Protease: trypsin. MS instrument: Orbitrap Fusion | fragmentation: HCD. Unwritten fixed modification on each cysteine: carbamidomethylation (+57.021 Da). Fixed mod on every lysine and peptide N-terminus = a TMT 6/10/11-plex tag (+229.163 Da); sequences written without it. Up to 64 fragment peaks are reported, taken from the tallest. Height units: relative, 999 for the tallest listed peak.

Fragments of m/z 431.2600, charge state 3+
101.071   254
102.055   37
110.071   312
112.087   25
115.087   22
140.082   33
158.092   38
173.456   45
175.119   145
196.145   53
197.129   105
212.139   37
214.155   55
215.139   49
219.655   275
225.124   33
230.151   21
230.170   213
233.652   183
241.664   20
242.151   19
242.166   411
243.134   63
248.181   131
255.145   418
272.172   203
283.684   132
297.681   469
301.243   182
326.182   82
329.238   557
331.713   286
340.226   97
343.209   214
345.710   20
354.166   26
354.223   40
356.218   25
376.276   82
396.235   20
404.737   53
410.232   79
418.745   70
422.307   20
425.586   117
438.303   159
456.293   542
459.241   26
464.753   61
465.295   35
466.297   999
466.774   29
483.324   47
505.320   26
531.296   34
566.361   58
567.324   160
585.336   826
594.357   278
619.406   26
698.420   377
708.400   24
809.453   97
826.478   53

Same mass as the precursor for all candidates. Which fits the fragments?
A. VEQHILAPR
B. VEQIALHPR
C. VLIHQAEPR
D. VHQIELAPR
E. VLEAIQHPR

D, namely VHQIELAPR.

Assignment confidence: almost certain, 99%
Annotated peaks: [(101.071, "immonium Q"), (102.055, "immonium E"), (110.071, "immonium H"), (112.087, "immonium R-NH3"), (158.092, "y1-NH3"), (175.119, "y1"), (214.155, "int QI-CO"), (215.139, "int IE-CO"), (225.124, "int IE-H2O"), (230.170, "intact tag"), (233.652, "b2 2+"), (242.151, "int QI"), (243.134, "int IE"), (255.145, "y2-NH3"), (272.172, "y2"), (297.681, "b3 2+"), (301.243, "a1"), (326.182, "y3-NH3"), (329.238, "b1"), (343.209, "y3"), (345.710, "b4-NH3 2+"), (354.223, "b4 2+"), (356.218, "int IEL"), (404.737, "y7-H2O 2+"), (410.232, "b5-NH3 2+"), (418.745, "b5 2+"), (425.586, "p-NH3 3+"), (438.303, "a2"), (456.293, "y4"), (466.297, "b2"), (466.774, "b6-NH3 2+"), (566.361, "a3"), (567.324, "y5-H2O"), (585.336, "y5"), (594.357, "b3"), (698.420, "y6"), (809.453, "y7-NH3"), (826.478, "y7")]